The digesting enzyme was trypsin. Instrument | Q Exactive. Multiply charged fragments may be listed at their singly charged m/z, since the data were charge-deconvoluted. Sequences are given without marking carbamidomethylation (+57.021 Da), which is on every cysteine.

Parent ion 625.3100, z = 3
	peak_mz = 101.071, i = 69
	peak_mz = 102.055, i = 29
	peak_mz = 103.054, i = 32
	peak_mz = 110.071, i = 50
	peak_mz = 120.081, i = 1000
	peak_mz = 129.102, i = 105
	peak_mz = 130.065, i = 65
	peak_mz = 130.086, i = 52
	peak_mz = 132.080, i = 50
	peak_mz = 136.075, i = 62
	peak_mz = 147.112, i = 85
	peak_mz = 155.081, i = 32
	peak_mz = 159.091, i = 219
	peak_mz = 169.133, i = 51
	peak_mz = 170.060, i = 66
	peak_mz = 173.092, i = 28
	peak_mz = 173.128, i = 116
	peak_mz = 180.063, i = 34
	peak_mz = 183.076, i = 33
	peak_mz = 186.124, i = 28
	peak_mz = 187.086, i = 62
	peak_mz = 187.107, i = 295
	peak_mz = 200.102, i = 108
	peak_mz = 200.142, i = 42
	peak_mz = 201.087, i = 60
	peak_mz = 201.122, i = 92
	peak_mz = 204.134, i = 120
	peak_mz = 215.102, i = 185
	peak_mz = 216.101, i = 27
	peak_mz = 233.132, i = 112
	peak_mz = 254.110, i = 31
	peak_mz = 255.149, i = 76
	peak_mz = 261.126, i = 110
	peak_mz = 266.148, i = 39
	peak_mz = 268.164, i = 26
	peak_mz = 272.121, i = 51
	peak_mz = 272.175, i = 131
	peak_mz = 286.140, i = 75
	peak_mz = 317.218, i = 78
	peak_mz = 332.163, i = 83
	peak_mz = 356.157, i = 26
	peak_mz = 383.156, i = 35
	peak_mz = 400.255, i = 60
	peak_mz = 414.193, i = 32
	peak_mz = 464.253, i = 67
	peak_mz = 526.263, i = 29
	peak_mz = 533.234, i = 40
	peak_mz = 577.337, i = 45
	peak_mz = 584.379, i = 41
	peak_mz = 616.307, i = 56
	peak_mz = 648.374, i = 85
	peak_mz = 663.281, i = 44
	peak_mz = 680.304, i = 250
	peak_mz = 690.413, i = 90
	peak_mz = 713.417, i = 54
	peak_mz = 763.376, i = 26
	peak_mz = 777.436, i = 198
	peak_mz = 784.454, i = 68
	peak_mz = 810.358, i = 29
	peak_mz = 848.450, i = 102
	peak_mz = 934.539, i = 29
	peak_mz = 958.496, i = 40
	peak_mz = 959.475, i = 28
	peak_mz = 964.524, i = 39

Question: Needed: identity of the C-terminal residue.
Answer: K = lysine.

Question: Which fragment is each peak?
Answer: 147.112 is y1 | 204.134 is y2 | 317.218 is y3 | 464.253 is y4 | 577.337 is y5 | 648.374 is y6 | 848.450 is y8 | 261.126 is b2 | 332.163 is b3 | 533.234 is b5 | 680.304 is b6 | 129.102 is y1-18 | 130.086 is y1-17 | 186.124 is y2-18 | 187.107 is y2-17 | 400.255 is y4-64 | 584.379 is y6-64 | 713.417 is y7-64 | 784.454 is y8-64 | 958.496 is y9-18 | 763.376 is y14-17(2+) | 268.164 is b3-64 | 616.307 is b6-64 | 663.281 is b6-17 | 233.132 is a2 | 173.092 is int(AE-28) | 183.076 is int(AE-18) | 200.102 is int(AQ) | 201.087 is int(AE) | 272.121 is int(AEA) | 101.071 is Q immonium | 102.055 is E immonium | 120.081 is F immonium

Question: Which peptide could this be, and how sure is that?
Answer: M[+15.9949]LASNFFAQAEALM[+15.9949]LGK
P(correct): 99%

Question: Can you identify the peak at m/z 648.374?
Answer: The m/z 648.374 peak is y6, meaning the last 6 residues (ALMLGK), charge 1+.

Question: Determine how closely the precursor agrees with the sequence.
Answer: A theoretical m/z of 625.3111 puts the error at -1.7 ppm.